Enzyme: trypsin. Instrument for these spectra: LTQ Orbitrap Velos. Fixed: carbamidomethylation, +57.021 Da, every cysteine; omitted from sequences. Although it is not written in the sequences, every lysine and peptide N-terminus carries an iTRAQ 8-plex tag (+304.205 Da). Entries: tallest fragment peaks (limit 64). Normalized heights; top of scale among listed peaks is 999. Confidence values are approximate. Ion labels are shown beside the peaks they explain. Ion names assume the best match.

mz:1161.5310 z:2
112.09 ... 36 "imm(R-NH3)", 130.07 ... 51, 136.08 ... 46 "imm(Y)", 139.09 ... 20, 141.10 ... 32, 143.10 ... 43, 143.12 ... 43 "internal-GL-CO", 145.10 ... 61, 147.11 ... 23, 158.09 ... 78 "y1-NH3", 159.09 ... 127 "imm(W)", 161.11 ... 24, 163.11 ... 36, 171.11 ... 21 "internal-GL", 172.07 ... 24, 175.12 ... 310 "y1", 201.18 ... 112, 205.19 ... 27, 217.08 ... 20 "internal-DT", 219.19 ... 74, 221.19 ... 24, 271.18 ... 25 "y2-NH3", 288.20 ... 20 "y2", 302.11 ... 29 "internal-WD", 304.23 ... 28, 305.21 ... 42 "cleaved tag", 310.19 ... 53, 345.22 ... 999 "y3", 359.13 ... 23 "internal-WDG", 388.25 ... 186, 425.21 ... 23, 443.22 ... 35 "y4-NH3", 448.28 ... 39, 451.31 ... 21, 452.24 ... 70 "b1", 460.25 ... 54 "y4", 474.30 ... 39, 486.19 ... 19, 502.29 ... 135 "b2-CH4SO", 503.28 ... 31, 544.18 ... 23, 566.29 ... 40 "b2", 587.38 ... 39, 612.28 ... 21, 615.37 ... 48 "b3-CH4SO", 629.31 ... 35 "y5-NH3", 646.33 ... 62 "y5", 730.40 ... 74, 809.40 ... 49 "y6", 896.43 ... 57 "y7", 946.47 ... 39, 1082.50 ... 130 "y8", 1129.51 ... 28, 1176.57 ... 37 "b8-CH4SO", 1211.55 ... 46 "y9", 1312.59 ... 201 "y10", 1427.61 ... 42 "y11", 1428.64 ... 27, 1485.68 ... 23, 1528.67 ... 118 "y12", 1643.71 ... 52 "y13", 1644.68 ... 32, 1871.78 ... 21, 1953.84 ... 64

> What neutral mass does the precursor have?
Mass (neutral) 2321.047 Da, computed as (m/z − 1.00728) × 2.

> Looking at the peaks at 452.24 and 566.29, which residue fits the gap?
Taking the difference yields 114.05, in agreement with asparagine (N), residue mass 114.04.

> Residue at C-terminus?
R, that is, arginine.

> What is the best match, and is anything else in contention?
M[Oxidation]NIDTDTQ[Deamidated]WSYWDGLR
Chance of being right: 99%
Other candidates: none found

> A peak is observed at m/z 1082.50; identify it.
The identity of the m/z 1082.50 peak is y8: the last 8 residues (WSYWDGLR), charge 1+.

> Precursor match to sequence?
Calculated m/z: 1161.5361; error: -4.4 ppm.

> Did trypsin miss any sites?
No missed sites.

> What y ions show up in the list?
y1, y2, y3, y4, y5, y6, y7, y8, y9, y10, y11, y12 and y13.